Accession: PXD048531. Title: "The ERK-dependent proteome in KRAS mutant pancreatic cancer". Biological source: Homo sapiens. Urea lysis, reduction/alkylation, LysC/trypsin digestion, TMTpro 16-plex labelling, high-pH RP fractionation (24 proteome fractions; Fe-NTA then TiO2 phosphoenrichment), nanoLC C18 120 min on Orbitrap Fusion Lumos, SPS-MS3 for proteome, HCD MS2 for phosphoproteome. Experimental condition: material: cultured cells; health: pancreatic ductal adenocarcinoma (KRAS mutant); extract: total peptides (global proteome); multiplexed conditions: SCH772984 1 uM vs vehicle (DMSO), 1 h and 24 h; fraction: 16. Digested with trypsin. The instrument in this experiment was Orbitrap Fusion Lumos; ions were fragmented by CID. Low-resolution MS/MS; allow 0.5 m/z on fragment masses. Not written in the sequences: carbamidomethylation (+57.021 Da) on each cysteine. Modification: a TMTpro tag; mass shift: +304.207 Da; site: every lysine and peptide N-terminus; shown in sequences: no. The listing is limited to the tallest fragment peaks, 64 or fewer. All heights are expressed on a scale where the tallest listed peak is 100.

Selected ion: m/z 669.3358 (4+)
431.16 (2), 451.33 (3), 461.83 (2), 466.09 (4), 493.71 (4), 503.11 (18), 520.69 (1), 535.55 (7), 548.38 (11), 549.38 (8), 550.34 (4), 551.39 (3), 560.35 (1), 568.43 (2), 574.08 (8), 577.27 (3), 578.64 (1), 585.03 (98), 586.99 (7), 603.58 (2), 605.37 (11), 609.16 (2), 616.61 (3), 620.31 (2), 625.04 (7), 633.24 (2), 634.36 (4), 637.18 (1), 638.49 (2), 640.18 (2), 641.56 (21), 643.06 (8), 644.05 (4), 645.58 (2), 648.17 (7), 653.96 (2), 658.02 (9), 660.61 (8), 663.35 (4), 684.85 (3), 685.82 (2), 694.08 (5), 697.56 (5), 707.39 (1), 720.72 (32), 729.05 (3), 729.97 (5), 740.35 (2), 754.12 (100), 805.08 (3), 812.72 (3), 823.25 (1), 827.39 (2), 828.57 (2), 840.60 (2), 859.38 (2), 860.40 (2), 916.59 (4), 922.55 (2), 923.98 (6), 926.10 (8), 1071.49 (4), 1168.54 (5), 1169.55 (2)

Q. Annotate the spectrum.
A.
754.12  b10^2+
585.03  y10^2+
641.56  b8^2+
503.11  b10^3+
697.56  y12^2+
1168.54  y10
1071.49  y9
577.27  y5
1169.55  y10 isotope
922.55  b5

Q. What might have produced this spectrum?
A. DVHHEPVYPQPPFSYSDLSR
Estimated confidence: 99%